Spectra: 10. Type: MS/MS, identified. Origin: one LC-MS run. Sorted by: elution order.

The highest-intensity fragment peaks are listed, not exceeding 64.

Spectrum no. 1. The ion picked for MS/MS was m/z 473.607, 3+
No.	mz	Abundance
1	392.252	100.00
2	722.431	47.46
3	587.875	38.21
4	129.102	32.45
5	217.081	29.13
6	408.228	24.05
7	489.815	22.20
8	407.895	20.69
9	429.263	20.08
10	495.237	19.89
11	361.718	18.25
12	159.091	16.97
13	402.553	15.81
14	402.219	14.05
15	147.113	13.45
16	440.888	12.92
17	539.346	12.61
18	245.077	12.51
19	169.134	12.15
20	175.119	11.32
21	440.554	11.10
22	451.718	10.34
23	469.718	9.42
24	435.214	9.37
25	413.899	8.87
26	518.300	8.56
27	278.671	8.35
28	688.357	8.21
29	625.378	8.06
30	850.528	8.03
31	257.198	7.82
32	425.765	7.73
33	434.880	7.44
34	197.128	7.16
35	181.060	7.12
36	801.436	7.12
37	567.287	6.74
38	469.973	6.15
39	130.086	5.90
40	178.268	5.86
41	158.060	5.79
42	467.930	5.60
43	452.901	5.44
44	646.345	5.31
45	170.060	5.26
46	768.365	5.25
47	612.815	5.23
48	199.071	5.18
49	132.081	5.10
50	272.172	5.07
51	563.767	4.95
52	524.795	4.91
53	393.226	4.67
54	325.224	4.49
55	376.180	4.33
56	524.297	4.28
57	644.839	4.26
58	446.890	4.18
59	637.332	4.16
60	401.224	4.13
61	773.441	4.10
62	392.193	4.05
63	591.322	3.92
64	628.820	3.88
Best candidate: DEPVKKPPQKPR (confidence 99%)
Protein's organism: Mus musculus; Observed mass: 1417.799 Da; Order not shown by the fragments: D1-E2, P8-K10
Annotation: [(175.12, "y1"), (217.08, "a2"), (245.08, "b2"), (272.17, "y2"), (325.22, "int PVK"), (361.72, "y6^2"), (392.25, "y10^3"), (425.77, "y7^2"), (467.93, "precursor-NH3^3"), (489.82, "y8^2"), (539.35, "y9^2"), (587.88, "y10^2"), (625.38, "y5"), (722.43, "y6"), (850.53, "y7")]

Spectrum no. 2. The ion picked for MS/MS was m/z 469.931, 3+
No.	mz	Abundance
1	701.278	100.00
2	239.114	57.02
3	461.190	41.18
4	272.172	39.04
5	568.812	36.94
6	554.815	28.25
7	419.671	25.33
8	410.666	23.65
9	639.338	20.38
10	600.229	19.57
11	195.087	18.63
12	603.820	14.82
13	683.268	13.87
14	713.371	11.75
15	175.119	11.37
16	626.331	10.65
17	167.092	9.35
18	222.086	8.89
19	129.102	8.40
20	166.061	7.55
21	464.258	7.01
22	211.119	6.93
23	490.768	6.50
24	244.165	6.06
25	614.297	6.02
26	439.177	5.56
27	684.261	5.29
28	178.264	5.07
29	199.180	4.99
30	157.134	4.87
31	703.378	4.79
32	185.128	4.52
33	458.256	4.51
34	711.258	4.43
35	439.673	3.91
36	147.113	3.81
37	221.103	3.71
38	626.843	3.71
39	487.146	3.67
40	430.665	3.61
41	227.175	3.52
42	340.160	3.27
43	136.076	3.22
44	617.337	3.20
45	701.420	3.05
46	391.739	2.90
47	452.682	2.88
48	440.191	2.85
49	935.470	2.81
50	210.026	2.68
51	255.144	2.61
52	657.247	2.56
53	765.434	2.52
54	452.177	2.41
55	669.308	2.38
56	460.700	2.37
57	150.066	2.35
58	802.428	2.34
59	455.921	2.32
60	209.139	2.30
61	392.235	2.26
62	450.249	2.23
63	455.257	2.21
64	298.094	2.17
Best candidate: LASRPTRPQEPR (confidence 90%)
Protein's organism: Mus musculus; Observed mass: 1406.771 Da; Order not shown by the fragments: L1-A2, S3-R4, P5-R7, P8-E10
Annotation: [(157.13, "a2"), (175.12, "y1"), (185.13, "b2"), (244.17, "a3"), (255.14, "y2-NH3"), (272.17, "y2"), (391.74, "b7^2"), (464.26, "precursor-NH3^3"), (490.77, "y8^2"), (568.81, "b10^2"), (603.82, "y10-NH3^2"), (617.34, "b11^2"), (626.33, "y5"), (639.34, "y11-NH3^2"), (765.43, "b7-NH3")]

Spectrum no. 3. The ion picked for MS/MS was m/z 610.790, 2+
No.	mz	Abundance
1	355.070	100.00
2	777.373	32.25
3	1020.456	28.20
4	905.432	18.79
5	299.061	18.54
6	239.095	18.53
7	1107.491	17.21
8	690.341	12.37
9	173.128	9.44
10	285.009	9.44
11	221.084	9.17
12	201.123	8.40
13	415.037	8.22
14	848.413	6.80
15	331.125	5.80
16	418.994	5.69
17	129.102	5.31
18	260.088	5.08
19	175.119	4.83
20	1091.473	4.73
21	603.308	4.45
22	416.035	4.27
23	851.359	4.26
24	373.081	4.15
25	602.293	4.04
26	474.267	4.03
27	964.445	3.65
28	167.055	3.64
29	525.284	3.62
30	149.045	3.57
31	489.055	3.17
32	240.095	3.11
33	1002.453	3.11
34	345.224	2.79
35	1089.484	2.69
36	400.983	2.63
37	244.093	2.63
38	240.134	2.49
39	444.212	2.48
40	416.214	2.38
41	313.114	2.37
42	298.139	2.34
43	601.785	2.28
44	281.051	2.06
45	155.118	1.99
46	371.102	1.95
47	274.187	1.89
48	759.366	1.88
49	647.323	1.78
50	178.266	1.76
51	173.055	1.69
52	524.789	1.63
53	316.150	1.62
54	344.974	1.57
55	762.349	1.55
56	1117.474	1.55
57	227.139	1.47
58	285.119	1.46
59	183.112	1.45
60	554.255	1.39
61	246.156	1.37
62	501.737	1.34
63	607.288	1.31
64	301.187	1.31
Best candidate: LSDGASSEEAVR (confidence 99%)
Observed mass: 1219.565 Da; Order not shown by the fragments: none
Annotation: [(173.13, "a2"), (175.12, "y1"), (183.11, "b2-H2O"), (201.12, "b2"), (244.09, "int DGA"), (260.09, "int SDG"), (274.19, "y2"), (298.14, "b3-H2O"), (316.15, "b3"), (331.13, "int SDGA"), (345.22, "y3"), (416.21, "a5"), (444.21, "b5"), (474.27, "y4"), (554.26, "y11^2"), (601.79, "precursor-H2O^2"), (603.31, "y5"), (690.34, "y6"), (759.37, "y7-H2O"), (777.37, "y7"), (848.41, "y8"), (905.43, "y9"), (1002.45, "y10-H2O"), (1020.46, "y10"), (1089.48, "y11-H2O"), (1107.49, "y11")]

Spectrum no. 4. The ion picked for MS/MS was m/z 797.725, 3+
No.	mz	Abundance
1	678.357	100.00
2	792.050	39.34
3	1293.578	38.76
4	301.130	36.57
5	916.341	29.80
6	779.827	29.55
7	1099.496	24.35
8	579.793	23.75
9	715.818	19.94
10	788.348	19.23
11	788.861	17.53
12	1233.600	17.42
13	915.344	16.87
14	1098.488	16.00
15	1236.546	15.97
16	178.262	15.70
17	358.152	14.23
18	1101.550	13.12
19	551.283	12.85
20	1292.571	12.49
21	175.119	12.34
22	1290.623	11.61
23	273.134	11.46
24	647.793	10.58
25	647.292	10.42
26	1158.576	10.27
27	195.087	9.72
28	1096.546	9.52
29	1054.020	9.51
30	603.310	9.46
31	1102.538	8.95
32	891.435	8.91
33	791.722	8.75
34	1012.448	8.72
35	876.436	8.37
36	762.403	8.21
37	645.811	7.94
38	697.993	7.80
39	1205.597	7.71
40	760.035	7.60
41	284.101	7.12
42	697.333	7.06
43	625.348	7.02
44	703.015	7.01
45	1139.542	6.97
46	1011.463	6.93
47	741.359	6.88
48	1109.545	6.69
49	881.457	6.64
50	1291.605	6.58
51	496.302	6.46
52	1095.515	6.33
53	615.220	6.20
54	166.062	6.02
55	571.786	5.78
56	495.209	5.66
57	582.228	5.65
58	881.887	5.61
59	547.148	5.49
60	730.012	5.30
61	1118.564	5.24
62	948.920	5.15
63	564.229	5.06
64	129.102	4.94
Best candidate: IGNPLDRDTNHGPQNHEAHLR (confidence 99%)
Protein's organism: Mus musculus; Observed mass: 2390.153 Da; Order not shown by the fragments: G2-N3, P4-D6, R7-D8, T9-N10, P13-Q14, A18-L20
Annotation: [(175.12, "y1"), (496.30, "y4"), (551.28, "y9^2"), (579.79, "y10^2"), (625.35, "y5"), (645.81, "b12^2"), (703.02, "y18^3"), (760.04, "y20^3"), (762.40, "y6"), (791.72, "precursor-H2O^3"), (792.05, "precursor-NH3^3"), (876.44, "y7"), (881.46, "b8"), (891.44, "y15^2"), (1054.02, "y18^2"), (1096.55, "b10"), (1101.55, "y9"), (1102.54, "y19-NH3^2"), (1139.54, "y20^2"), (1158.58, "y10"), (1233.60, "b11"), (1290.62, "b12")]

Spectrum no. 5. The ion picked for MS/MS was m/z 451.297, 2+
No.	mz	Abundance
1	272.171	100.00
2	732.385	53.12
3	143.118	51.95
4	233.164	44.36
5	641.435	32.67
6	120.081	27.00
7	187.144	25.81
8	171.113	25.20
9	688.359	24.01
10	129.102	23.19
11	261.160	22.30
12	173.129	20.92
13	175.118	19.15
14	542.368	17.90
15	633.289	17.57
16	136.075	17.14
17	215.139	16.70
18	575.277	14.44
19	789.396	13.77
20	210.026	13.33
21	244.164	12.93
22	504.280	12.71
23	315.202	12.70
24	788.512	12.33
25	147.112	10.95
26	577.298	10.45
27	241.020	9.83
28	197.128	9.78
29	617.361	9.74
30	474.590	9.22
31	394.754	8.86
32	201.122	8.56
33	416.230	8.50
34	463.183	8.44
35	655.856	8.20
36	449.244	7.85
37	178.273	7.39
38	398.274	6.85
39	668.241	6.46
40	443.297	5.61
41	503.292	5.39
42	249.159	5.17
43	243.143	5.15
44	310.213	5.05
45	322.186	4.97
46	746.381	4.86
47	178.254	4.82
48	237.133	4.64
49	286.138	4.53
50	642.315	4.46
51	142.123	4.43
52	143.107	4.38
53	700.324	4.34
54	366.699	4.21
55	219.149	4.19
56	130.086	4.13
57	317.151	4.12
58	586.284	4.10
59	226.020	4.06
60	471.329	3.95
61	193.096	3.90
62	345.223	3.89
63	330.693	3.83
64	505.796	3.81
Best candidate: LFVVKAPK (confidence 99%)
Protein's organism: Mus musculus; Observed mass: 900.579 Da; Order not shown by the fragments: none
Annotation: [(120.08, "imm(F)"), (129.10, "y1-H2O"), (130.09, "y1-NH3"), (147.11, "y1"), (233.16, "a2"), (244.16, "y2"), (261.16, "b2"), (315.20, "y3"), (394.75, "y7^2"), (398.27, "int VVKA"), (443.30, "y4"), (542.37, "y5"), (641.44, "y6")]

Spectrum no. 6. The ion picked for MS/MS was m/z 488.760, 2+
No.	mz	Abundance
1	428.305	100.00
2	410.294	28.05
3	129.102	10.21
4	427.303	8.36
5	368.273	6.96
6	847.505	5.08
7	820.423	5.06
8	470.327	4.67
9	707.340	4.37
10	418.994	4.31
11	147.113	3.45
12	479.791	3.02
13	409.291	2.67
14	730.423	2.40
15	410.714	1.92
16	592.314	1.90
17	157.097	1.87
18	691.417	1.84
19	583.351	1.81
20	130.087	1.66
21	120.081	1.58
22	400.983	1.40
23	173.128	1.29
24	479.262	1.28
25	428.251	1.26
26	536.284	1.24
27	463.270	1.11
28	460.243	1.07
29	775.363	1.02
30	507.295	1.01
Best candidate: GVAISWDTK (confidence 90%)
Protein's organism: Mus musculus; Observed mass: 975.505 Da; Order not shown by the fragments: G1-V2, A3-S5, W6-T8
Annotation: [(129.10, "a2"), (130.09, "y1-NH3"), (147.11, "y1"), (157.10, "b2"), (410.71, "y7^2"), (428.25, "b5"), (820.42, "y7")]

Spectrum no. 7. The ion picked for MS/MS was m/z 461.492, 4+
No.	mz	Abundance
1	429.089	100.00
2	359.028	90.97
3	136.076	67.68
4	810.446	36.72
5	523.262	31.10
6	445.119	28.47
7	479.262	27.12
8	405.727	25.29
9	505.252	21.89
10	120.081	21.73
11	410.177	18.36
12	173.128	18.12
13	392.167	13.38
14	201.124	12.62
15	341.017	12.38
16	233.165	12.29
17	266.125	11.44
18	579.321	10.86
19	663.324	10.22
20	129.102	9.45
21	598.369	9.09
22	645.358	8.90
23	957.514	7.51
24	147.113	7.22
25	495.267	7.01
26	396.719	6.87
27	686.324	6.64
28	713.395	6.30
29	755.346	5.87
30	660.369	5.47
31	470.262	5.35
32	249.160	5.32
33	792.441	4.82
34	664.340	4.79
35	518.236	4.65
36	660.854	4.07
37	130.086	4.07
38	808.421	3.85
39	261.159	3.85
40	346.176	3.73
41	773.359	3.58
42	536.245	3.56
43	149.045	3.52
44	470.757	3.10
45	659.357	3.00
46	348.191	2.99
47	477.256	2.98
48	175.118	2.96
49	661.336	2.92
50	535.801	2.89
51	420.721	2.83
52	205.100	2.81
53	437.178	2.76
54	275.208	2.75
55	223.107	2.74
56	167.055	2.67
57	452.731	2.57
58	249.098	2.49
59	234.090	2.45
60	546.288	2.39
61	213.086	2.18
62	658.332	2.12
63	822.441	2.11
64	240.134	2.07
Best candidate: HQGSLYSLFPDHSVKK (confidence 99%)
Protein's organism: Mus musculus; Observed mass: 1841.939 Da; Order not shown by the fragments: H1-Q2, G3-S4, H12-V14
Annotation: [(120.08, "imm(F)"), (129.10, "y1-H2O"), (130.09, "y1-NH3"), (136.08, "imm(Y)"), (147.11, "y1"), (173.13, "int SL-CO"), (201.12, "int SL"), (213.09, "int PD"), (233.17, "int LF-CO"), (249.10, "b2-NH3"), (261.16, "int LF"), (266.13, "b2"), (275.21, "y2"), (348.19, "y6-H2O^2"), (392.17, "b4-H2O"), (396.72, "y7-H2O^2"), (405.73, "y7^2"), (410.18, "b4"), (437.18, "int PDHS"), (470.26, "y8-H2O^2"), (479.26, "y8^2"), (495.27, "a5"), (505.25, "b5-H2O"), (523.26, "b5"), (535.80, "y9^2"), (536.25, "int PDHSV"), (579.32, "y10^2"), (598.37, "y5"), (658.33, "a6"), (660.85, "y11^2"), (664.34, "int PDHSVK"), (686.32, "b6"), (713.40, "y6"), (755.35, "b7-H2O"), (773.36, "b7"), (792.44, "y7-H2O"), (810.45, "y7"), (957.51, "y8")]

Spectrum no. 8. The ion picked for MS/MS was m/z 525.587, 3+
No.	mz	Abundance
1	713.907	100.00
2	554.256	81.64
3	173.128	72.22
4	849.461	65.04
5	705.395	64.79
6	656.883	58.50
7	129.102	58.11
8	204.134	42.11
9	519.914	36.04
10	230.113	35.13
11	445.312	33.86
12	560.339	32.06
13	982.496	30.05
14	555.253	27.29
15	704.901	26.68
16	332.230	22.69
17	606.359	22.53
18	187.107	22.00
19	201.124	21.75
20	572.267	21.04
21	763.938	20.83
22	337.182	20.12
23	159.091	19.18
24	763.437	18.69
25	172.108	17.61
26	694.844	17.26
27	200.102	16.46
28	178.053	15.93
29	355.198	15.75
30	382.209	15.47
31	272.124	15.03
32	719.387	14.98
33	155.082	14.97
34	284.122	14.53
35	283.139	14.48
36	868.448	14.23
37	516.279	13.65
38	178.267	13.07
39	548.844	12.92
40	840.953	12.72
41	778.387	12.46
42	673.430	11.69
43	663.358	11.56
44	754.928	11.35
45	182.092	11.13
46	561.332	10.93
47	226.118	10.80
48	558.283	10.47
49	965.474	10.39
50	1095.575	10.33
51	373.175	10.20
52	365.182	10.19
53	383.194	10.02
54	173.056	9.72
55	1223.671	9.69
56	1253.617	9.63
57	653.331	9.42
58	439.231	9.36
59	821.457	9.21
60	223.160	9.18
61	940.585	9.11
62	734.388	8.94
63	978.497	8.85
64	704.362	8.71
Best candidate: WC[+57.0215]LHSIC[+57.0215]SDLKR (confidence 90%)
Protein's organism: Mus musculus; Observed mass: 1573.739 Da; Order not shown by the fragments: C2-L3, S5-I6, C7-R12
Annotation: [(159.09, "imm(W)"), (519.91, "precursor-NH3^3"), (558.28, "y9^2"), (694.84, "y11^2"), (778.39, "y6"), (978.50, "y8")]

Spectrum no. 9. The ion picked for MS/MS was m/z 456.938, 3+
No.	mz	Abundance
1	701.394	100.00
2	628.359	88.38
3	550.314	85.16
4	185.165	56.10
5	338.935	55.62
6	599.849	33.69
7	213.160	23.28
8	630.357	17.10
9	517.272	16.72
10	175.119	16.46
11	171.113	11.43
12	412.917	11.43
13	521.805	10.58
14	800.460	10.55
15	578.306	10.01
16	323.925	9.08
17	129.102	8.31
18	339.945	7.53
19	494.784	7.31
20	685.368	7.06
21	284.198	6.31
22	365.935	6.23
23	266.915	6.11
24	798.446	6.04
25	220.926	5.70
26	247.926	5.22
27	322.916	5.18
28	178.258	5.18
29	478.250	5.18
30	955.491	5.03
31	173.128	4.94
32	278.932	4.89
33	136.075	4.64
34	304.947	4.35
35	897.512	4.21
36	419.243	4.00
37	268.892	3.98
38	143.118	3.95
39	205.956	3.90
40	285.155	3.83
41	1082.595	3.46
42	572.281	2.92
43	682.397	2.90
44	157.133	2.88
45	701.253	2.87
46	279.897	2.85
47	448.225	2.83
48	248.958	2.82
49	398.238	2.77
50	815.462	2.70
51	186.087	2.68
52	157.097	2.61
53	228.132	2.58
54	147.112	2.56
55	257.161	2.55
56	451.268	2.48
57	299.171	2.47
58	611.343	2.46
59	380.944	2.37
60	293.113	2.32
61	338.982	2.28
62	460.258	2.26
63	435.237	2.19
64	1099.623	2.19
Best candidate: LGVGGAVLLERER (confidence 99%)
Protein's organism: Mus musculus; Observed mass: 1367.792 Da; Order not shown by the fragments: G5-E10, R11-E12
Annotation: [(143.12, "a2"), (171.11, "b2"), (175.12, "y1"), (186.09, "int GGA"), (228.13, "int GAV"), (285.16, "int VGGA"), (419.24, "y12^3"), (460.26, "y3"), (521.81, "y9^2"), (550.31, "y10^2"), (572.28, "y4-NH3"), (599.85, "y11^2"), (628.36, "y12^2"), (685.37, "y5-NH3"), (798.45, "y6-NH3"), (897.51, "y7-NH3"), (1082.60, "y10-NH3"), (1099.62, "y10")]
Another precursor seems to contribute: LVALNLDR (2+, m/z 457.28): b2 213.16, b3 284.20, y4 517.27, y5 630.36, y6 701.39, y7 800.46

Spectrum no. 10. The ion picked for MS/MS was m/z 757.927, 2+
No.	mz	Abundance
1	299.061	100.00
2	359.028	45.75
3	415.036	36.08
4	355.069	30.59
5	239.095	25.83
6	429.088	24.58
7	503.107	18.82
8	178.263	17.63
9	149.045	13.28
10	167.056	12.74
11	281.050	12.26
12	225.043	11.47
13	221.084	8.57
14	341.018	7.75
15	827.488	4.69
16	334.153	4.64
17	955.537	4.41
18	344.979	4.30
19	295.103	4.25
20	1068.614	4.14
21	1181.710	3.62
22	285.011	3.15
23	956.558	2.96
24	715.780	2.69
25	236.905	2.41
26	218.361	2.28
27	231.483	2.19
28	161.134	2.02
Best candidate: WFLLQTLINNPR (confidence 90%)
Protein's organism: Mus musculus; Observed mass: 1513.839 Da; Order not shown by the fragments: W1-F2, T6-R12
Annotation: [(334.15, "b2"), (827.49, "y7"), (955.54, "y8"), (1068.61, "y9"), (1181.71, "y10")]

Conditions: Sample: Mus musculus. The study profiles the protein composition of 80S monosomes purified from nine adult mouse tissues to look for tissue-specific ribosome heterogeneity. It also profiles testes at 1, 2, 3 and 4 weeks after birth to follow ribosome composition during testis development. Conditions of this sample: material: liver; time: adult; extract: 80S ribosome (monosome) proteins. The peptides come from proteins digested with trypsin. MS/MS on Orbitrap Fusion Lumos, fragmentation by HCD.